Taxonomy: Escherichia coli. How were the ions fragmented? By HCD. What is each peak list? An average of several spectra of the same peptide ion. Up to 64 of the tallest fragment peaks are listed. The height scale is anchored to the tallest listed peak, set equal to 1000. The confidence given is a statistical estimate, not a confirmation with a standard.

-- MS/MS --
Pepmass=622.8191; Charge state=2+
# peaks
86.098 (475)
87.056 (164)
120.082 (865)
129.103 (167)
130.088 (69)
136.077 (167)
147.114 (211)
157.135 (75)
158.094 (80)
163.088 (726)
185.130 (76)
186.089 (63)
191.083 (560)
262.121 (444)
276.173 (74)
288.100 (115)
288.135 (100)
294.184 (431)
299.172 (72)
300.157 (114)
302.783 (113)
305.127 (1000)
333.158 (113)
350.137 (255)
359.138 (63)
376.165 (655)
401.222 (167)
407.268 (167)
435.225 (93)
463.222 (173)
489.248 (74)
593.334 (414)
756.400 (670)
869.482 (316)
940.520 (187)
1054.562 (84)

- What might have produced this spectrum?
  [Carbamyl]-FNALYGEIFK (confidence 99%)

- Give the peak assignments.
  immonium L/I: 86.10
immonium N: 87.06
immonium F: 120.08
y1-18: 129.10
y1-17: 130.09
immonium Y: 136.08
y1: 147.11
internal AL-28: 157.14
internal NA-28: 158.09
a1: 163.09
internal AL: 185.13
internal NA: 186.09
b1: 191.08
y2-18: 276.17
b2-17: 288.10
y2: 294.18
internal NAL: 299.17
internal GEI: 300.16
b2: 305.13
internal YGE: 350.14
b3-17: 359.14
b3: 376.17
y3: 407.27
internal LYGE: 463.22
b4: 489.25
y5: 593.33
y6: 756.40
y7: 869.48
y8: 940.52
y9: 1054.56

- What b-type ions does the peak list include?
  b1, b2, b3 and b4.

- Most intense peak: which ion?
  m/z 305.127, ion b2, the first 2 residues (FN), charge 1+.

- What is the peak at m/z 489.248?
  The peak at m/z 489.248 is assigned to b4, which represents the first 4 residues (FNAL), charge 1+.

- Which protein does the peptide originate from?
  Tryptophan--tRNA ligase (trpS, P00954), residues 164 to 173.